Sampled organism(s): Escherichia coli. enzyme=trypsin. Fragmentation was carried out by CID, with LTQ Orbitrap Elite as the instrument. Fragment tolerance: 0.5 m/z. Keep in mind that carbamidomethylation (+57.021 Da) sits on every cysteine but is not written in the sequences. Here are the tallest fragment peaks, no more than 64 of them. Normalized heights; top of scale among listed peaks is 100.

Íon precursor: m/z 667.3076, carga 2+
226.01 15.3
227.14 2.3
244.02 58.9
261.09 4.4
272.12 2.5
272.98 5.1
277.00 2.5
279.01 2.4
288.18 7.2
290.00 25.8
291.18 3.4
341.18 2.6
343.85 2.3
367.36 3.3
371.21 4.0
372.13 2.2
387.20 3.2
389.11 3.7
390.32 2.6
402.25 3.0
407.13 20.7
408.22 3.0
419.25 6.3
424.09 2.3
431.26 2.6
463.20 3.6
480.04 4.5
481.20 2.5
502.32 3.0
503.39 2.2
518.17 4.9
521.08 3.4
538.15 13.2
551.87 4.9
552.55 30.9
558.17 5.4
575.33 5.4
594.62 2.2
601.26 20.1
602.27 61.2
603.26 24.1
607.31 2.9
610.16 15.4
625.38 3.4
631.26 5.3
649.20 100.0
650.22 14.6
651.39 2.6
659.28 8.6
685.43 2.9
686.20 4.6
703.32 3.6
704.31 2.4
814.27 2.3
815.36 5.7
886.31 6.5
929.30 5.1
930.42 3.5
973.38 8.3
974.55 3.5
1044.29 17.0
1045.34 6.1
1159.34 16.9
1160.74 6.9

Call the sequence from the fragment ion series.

The neutral mass is 1332.601 Da for the 2+ precursor at m/z 667.3076.

From the C-terminus, the y series, with water plus one proton (19.018) as its origin:
y2 290.00: +270.98 = perhaps D + R (order unknown)
y3 419.25: +129.25 = E
y4 575.33: +156.08 = R
y5 703.32: +127.99 = K/Q
Last y ion to whole peptide (MH+): 630.29 = residues left unassigned

b ions: N-terminus first, starting mass one proton (1.007):
b ion 431.26: +430.25 = residues left unassigned
b ion 502.32: +71.06 = A
b ion 631.26: +128.94 = E
b ion 1044.29: +413.03 = residues left unassigned
b ion 1159.34: +115.05 = D
Step from the last b ion to MH+ less water: 156.26 = R

Combined: [430.25]AE(K/Q)REDR. These steps give only the mass of each gap.

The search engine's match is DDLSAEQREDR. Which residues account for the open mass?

Gap 430.25 -> DDLS (430.170)
Calculated mass 1332.591 Da; observed 1332.601 Da.

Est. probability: 0.99
Ions assigned:
272.12 y2-18
272.98 y2-17
290.00 y2
419.25 y3
431.26 b4
502.32 b5
552.55 y9^2
558.17 y4-17
575.33 y4
610.16 y10^2
631.26 b6
659.28 precursor-17^2
686.20 y5-17
703.32 y5
814.27 y6-18
815.36 y6-17
886.31 y7-17
973.38 y8-17
974.55 y8-17 13C
1044.29 b9
1045.34 b9 13C
1159.34 b10